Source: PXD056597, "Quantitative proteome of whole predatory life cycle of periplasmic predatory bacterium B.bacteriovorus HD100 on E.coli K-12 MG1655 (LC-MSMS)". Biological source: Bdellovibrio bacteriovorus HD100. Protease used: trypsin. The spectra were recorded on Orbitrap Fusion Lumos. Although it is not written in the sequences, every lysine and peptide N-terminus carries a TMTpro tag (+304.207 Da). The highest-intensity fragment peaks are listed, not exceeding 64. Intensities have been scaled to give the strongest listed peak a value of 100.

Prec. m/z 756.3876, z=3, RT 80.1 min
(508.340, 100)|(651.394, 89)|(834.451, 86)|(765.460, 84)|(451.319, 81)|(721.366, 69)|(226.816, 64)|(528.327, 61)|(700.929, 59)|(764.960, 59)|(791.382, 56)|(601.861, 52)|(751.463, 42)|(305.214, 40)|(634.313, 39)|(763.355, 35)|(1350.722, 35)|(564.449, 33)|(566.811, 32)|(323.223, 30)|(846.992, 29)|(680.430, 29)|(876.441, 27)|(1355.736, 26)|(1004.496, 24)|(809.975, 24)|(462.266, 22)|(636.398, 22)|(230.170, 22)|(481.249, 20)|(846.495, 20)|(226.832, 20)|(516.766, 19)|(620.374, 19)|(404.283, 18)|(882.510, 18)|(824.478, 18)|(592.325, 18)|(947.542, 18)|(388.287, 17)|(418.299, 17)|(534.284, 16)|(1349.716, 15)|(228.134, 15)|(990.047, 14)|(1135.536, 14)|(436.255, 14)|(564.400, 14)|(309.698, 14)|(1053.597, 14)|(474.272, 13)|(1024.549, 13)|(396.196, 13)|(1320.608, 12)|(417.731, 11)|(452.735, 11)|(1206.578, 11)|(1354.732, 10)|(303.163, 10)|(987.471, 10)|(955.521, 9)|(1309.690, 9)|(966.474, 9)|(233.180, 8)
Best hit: ATDELINAMQLEGDTSVR - 99%
Modifications: only the fixed ones; Explained intensity: 23%; Backbone bonds with an ion: 11 of 17; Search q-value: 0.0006; Source protein: Uncharacterized protein (Bd3074, Q6MIS4); Taxon: Bdellovibrio bacteriovorus
Assigned peaks:
305.214,whole tag
462.266,y(4)
592.325,b(3)
634.313,y(6)
721.366,b(4)
763.355,y(7)
834.451,b(5)
876.441,y(8)
947.542,b(6)
987.471,y(9)-NH3
1004.496,y(9)
1135.536,y(10)
1206.578,y(11)
1320.608,y(12)